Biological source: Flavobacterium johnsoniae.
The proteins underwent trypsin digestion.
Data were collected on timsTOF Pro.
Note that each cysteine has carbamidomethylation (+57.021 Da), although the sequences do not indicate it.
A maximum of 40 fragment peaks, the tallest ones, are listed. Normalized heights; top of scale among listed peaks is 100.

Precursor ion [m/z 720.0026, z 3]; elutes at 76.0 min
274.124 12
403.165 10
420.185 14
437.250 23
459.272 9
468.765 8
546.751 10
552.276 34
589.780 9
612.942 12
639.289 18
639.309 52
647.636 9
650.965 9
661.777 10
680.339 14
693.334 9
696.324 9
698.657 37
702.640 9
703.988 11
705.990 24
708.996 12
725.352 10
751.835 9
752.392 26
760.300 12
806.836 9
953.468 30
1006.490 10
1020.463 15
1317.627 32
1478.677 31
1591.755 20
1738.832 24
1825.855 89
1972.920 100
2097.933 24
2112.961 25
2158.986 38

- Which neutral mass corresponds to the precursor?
  2156.986 Da, the result of (m/z minus 1.00728) times 3.

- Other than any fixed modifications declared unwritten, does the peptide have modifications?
  None to report.

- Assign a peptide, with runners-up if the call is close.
  ANFSFICHDLSNLSDYVR (confident)

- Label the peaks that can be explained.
  y3 at 437.250 | y4 at 552.276 | y5 at 639.309 | y6 at 752.392 | y8 at 953.468 | y12 at 1478.677 | y13 at 1591.755 | y14 at 1738.832 | y15 at 1825.855 | y16 at 1972.920 | y17+++ at 696.324 | b4 at 420.185 | b6 at 680.339 | b4-NH3 at 403.165 | b13-NH3++ at 751.835 | int(IC) at 274.124